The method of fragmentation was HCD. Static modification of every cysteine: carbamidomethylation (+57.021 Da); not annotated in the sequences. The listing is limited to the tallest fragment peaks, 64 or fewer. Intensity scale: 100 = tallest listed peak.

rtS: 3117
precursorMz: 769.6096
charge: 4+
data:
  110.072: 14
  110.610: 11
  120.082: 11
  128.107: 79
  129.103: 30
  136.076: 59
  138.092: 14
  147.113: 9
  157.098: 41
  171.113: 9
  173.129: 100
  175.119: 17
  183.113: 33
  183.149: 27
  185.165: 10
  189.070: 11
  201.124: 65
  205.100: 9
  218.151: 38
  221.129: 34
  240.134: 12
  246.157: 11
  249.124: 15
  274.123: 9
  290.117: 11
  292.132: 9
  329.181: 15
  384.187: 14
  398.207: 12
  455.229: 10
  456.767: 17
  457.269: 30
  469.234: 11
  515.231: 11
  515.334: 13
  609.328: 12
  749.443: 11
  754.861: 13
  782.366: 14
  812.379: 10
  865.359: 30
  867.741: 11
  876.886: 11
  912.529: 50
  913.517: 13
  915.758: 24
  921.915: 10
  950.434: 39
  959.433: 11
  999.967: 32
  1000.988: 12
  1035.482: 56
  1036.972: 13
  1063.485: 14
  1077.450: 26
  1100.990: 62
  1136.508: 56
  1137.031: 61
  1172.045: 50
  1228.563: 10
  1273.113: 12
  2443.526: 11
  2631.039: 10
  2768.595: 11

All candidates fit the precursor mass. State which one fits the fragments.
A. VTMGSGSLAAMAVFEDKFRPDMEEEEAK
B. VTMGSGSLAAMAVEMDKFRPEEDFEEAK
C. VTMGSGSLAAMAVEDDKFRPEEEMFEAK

It is A, VTMGSGSLAAMAVFEDKFRPDMEEEEAK. Match counts for b and y ions: 15 for A, 10 for B and 10 for C.

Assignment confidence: confident, 99%
Identified fragments:
  147.11 y1
  218.15 y2
  865.36 y7
  1077.45 y9
  754.86 y12^2
  812.38 y13^2
  876.89 y14^2
  950.43 y15^2
  999.97 y16^2
  1035.48 y17^2
  1100.99 y18^2
  1136.51 y19^2
  1172.05 y20^2
  1228.56 y21^2
  201.12 b2
  129.10 y1-18
  329.18 y3-18
  183.11 b2-18
  515.23 b6-18
  173.13 a2
  171.11 int(AV)
  189.07 int(MG)
  274.12 int(AAM)
  290.12 int(TMG)
  120.08 immonium F